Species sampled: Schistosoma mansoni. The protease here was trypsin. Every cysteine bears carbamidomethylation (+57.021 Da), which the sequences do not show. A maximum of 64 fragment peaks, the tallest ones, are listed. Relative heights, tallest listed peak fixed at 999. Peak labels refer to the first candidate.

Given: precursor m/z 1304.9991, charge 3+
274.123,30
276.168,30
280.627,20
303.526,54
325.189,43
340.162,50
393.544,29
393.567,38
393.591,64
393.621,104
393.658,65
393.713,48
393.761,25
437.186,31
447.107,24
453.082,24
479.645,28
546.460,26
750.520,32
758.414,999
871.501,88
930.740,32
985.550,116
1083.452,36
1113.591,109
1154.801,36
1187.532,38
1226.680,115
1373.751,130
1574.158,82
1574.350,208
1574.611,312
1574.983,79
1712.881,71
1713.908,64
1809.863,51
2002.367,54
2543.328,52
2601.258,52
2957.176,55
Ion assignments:
m/z 276.168: y2
m/z 758.414: y7
m/z 871.501: y8
m/z 985.550: y9
m/z 1113.591: y10
m/z 1226.680: y11
m/z 1373.751: y12
m/z 1712.881: y15
m/z 2601.258: y23-NH3
m/z 325.189: internal PLN
m/z 340.162: internal PNQ
Likeliest peptide: GLPLNSLNWYHNGMIVYNNPNQFIQNIPNTGITR (prob. 0.60)
Measured neutral mass: 3911.975 Da